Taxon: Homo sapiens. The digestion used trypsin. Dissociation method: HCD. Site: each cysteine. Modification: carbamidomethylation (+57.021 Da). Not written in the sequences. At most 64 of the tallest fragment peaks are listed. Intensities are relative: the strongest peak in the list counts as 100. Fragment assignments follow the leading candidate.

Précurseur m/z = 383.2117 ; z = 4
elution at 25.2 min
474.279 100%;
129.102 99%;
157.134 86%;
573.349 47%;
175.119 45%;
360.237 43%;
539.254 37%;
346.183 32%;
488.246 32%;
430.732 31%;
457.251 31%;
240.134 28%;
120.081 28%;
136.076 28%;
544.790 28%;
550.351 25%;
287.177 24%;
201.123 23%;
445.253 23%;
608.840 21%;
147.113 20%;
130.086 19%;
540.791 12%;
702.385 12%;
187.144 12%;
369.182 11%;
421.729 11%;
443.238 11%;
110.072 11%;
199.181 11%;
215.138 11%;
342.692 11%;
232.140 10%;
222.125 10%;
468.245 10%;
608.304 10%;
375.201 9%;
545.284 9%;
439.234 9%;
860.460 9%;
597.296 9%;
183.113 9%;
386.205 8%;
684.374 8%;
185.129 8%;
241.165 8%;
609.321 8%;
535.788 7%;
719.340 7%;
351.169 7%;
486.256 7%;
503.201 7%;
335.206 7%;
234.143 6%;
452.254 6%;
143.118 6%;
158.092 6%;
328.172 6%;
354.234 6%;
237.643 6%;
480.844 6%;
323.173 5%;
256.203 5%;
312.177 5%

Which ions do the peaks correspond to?
y(1) +K 147.113 | y(3) +GR 360.237 | y(4) +N 474.279 | y(4)(2+) 237.643 | y(5) +V 573.349 | y(5)(2+) 287.177 | y(6) +E 702.385 | y(8) +GT 860.460 | y(8)(2+) 430.732 | y(9)(2+) +D 488.246 | y(10)(2+) +L 544.790 | y(11)(2+) +K 608.840 | b(2) +AL 185.129 | y(1)-H2O 129.102 | y(1)-NH3 130.086 | y(4)-NH3 457.251 | y(6)-H2O 684.374 | y(6)-H2O(2+) 342.692 | y(8)-H2O(2+) 421.729 | y(10)-H2O(2+) 535.788 | a(2) 157.134 | internal-NGR 328.172 | internal-EKLD 486.256

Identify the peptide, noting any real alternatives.
1. ALEKLDGTEVNGRK [high]

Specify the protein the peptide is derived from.
Serine/arginine-rich splicing factor 4 (SRSF4, Q08170), residues 156 to 169.

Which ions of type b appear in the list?
b2.

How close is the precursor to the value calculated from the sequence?
That is an error of -2.1 ppm, since the calculated m/z is 383.2125.

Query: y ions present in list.
y1, y3, y4, y5, y6, y8, y9, y10 and y11.